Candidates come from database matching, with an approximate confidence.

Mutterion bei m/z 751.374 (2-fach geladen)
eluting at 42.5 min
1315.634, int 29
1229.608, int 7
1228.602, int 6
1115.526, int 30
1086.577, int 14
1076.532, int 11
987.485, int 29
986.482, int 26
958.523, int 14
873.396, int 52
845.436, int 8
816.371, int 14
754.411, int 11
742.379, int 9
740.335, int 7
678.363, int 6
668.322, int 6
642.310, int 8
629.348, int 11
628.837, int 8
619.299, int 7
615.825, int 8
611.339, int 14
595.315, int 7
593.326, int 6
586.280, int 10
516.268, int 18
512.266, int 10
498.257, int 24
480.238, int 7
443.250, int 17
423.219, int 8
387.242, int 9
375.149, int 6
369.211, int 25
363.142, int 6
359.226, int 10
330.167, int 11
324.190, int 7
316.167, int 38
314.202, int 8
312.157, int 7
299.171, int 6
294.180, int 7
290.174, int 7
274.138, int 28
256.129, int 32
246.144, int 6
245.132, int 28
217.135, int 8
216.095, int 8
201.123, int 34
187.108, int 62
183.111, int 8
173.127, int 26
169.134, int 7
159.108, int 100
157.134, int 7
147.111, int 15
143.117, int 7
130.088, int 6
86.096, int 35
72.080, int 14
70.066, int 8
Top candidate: SVSLELGETYEFK
Conf.: secure, 99%
Mods: none | Molecular formula: C68H104N14O24 | Bond coverage: 10 of 12 | Protein: Particulate methane monooxygenase, B subunit (pmoB, G4SZ64) | Location: 113-125 | Organism: Methylotuvimicrobium alcaliphilum | Order taken from the database: S1-V2, E8-T9
Assignments:
1315.634, int 29 y(11)
1229.608, int 7 y(10) 13C
1228.602, int 6 y(10)
1115.526, int 30 y(9)
1086.577, int 14 ?
1076.532, int 11 ?
987.485, int 29 y(8) 13C
986.482, int 26 y(8)
958.523, int 14 ?
873.396, int 52 y(7)
845.436, int 8 ?
816.371, int 14 y(6)
754.411, int 11 ?
742.379, int 9 precursor-H2O(2+)
740.335, int 7 ?
678.363, int 6 ?
668.322, int 6 ?
642.310, int 8 ?
629.348, int 11 b(6)
628.837, int 8 ?
619.299, int 7 ?
615.825, int 8 ?
611.339, int 14 b(6)-H2O
595.315, int 7 ?
593.326, int 6 ?
586.280, int 10 y(4)
516.268, int 18 b(5)
512.266, int 10 ?
498.257, int 24 b(5)-H2O
480.238, int 7 ?
443.250, int 17 int. SLEL
423.219, int 8 y(3)
387.242, int 9 ?
375.149, int 6 ?
369.211, int 25 b(4)-H2O
363.142, int 6 ?
359.226, int 10 ?
330.167, int 11 ?
324.190, int 7 ?
316.167, int 38 ?
314.202, int 8 ?
312.157, int 7 ?
299.171, int 6 ?
294.180, int 7 y(2)
290.174, int 7 ?
274.138, int 28 b(3)
256.129, int 32 b(3)-H2O
246.144, int 6 a(3)
245.132, int 28 ?
217.135, int 8 ?
216.095, int 8 ?
201.123, int 34 int. SL
187.108, int 62 b(2)
183.111, int 8 int. SL-H2O
173.127, int 26 int. SL-CO
169.134, int 7 ?
159.108, int 100 ?
157.134, int 7 ?
147.111, int 15 y(1)
143.117, int 7 ?
130.088, int 6 y(1)-NH3
86.096, int 35 imm(L/I)
72.080, int 14 imm(V)
70.066, int 8 ?

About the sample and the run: The biological material was derived from Methylotuvimicrobium alcaliphilum 20Z. The protease used was trypsin. Acquisition instrument: 6550 iFunnel Q-TOF LC/MS.